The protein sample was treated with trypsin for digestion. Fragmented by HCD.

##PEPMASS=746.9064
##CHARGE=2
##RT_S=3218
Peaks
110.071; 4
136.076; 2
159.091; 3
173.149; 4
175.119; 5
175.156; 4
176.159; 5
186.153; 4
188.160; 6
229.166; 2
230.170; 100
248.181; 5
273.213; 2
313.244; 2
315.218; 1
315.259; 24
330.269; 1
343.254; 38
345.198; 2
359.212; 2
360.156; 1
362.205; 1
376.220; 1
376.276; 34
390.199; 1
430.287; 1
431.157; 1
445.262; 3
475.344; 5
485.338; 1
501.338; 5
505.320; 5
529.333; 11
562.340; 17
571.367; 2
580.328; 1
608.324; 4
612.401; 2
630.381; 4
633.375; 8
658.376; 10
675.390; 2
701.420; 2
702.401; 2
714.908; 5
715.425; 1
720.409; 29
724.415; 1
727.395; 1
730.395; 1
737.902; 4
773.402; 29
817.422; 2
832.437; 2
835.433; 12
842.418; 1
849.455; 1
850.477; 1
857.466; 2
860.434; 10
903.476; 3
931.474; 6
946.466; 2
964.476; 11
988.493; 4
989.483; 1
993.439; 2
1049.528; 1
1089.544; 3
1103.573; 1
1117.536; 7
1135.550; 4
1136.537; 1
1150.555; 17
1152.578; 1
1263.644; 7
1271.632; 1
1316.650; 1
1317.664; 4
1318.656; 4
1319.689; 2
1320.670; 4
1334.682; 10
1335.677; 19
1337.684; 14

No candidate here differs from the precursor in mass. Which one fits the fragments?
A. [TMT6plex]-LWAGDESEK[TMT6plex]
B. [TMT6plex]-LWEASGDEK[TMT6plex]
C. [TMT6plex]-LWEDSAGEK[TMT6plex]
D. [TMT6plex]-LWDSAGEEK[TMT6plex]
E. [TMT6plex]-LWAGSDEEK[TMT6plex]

The answer is [TMT6plex]-LWEDSAGEK[TMT6plex], option C.

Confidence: firm
Ion assignments:
159.091: immonium W
230.170: whole tag
315.259: a1
343.254: b1
376.276: y1
431.157: WED internal
501.338: a2
505.320: y2
529.333: b2
562.340: y3
630.381: a3
633.375: y4
658.376: b3
702.401: y5-18
720.409: y5
737.902: p-18^2
773.402: b4
817.422: y6-18
832.437: a5
835.433: y6
842.418: b5-18
860.434: b5
903.476: a6
931.474: b6
946.466: y7-18
964.476: y7
988.493: b7
1089.544: a8
1117.536: b8
1150.555: y8